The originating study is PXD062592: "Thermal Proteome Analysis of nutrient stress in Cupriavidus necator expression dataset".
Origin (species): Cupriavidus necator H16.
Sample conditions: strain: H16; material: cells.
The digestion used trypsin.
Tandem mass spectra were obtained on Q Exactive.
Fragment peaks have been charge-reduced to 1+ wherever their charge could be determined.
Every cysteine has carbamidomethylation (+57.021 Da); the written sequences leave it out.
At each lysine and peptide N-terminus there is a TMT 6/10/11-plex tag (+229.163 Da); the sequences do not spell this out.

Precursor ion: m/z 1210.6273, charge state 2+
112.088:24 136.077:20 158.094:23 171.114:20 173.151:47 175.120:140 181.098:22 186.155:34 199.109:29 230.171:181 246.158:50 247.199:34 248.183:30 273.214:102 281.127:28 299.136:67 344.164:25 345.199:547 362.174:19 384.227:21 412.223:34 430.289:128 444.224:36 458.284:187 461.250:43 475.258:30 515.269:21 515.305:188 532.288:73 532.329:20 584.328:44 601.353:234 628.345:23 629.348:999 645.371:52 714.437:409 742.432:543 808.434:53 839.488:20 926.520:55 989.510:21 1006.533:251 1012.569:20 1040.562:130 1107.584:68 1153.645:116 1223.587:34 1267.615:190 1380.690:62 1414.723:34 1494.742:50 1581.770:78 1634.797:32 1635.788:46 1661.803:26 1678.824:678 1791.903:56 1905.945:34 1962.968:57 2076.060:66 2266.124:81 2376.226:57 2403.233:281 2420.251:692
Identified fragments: b4 (629.348); parent (2420.251); y15 (1678.824); b1 (345.199); b5 (742.432); a5 (714.437); y9 (1006.533); a4 (601.353); y11 (1267.615); b3 (515.305); b2 (458.284); whole tag (230.171); y1 (175.120); b8 (1040.562); a2 (430.289); b9 (1153.645); y14 (1581.770); y5 (532.288); y10 (1107.584); internal-PSN (299.136); y19 (2076.060); y12 (1380.690); y18 (1962.968); y16 (1791.903); b7 (926.520); y7 (808.434); y6 (645.371); y2 (246.158); y13 (1494.742); y4 (461.250); y4-NH3 (444.224); internal-NLPS (412.223); b11 (1414.723); y17 (1905.945); internal-PTYL (475.258); internal-TP (199.109); internal-PSN-H2O (281.127); y15-NH3 (1661.803); internal-PTY-H2O (344.164); imm. R-NH3 (112.088); y1-NH3 (158.094); y6-NH3 (628.345); internal-TP-H2O (181.098); y9-NH3 (989.510); internal-LG (171.114); b6 (839.488); a8 (1012.569); imm. Y (136.077); internal-PTY (362.174)
Possible peptides:
* DLGNLPSNICTPTYLANTAR: near certain
PTMs: only the fixed ones | Theoretical neutral mass: 2419.2368 Da | Matched intensity: 89% | Organism: Cupriavidus necator | Residues whose order the peaks leave open: P12-T13, N17-T18